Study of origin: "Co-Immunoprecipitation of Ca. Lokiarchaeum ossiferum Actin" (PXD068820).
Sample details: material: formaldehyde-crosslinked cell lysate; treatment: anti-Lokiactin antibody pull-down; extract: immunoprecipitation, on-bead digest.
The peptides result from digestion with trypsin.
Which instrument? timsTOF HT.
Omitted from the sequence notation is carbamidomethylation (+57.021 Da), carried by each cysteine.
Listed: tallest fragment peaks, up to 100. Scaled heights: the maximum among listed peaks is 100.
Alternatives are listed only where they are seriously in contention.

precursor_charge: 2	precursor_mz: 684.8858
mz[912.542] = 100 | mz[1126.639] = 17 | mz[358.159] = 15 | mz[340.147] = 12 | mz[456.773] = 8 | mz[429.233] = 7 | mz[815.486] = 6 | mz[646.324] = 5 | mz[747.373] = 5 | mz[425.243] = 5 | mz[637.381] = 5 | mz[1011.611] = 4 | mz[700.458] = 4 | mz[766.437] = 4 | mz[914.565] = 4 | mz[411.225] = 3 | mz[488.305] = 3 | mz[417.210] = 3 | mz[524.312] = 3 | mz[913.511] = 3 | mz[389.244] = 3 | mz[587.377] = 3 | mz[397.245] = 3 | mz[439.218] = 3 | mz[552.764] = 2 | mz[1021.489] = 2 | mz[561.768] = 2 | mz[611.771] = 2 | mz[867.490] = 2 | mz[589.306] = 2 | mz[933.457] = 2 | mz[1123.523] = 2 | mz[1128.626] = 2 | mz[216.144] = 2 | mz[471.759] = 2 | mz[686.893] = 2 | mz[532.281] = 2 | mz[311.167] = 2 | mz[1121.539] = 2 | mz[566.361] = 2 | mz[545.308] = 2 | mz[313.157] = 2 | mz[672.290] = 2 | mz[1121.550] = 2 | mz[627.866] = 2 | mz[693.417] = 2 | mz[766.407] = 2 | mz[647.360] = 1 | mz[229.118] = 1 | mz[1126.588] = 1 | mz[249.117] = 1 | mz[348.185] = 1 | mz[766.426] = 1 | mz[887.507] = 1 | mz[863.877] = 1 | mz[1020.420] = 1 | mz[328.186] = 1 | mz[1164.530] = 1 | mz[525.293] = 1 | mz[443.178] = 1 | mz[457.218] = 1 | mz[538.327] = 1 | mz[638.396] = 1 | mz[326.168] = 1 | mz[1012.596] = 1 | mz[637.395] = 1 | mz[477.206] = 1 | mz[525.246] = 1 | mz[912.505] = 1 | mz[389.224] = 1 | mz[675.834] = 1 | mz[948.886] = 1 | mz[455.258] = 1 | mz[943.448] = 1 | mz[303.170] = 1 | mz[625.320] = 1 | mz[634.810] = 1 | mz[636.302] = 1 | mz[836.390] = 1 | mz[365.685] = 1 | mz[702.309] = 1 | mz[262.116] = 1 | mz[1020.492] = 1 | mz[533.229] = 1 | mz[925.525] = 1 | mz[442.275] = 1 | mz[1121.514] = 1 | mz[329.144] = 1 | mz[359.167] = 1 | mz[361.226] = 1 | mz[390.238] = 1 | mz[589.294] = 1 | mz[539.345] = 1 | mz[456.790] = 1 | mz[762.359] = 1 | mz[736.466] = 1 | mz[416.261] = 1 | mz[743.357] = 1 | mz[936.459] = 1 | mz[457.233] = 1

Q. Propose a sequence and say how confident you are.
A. {"ELDVPDLVVLEK": "99%"}

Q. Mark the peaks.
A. [(229.118, "internal LD"), (328.186, "internal LDV"), (340.147, "b3-H2O"), (358.159, "b3"), (389.244, "y3"), (425.243, "internal LDVP"), (429.233, "a4"), (439.218, "b4-H2O"), (456.773, "y8^2+"), (457.233, "b4"), (488.305, "y4"), (524.312, "internal PDLVV"), (587.377, "y5"), (637.395, "internal PDLVVL"), (700.458, "y6"), (815.486, "y7"), (912.542, "y8"), (1011.611, "y9"), (1126.639, "y10")]
Looks chimeric with: VFTSWTGGGAAASR [z=2] - y6 532.281, y7 589.306, y8 646.324, y9 747.373, b8 836.390, y10 933.457, y11 1020.492, y12 1121.539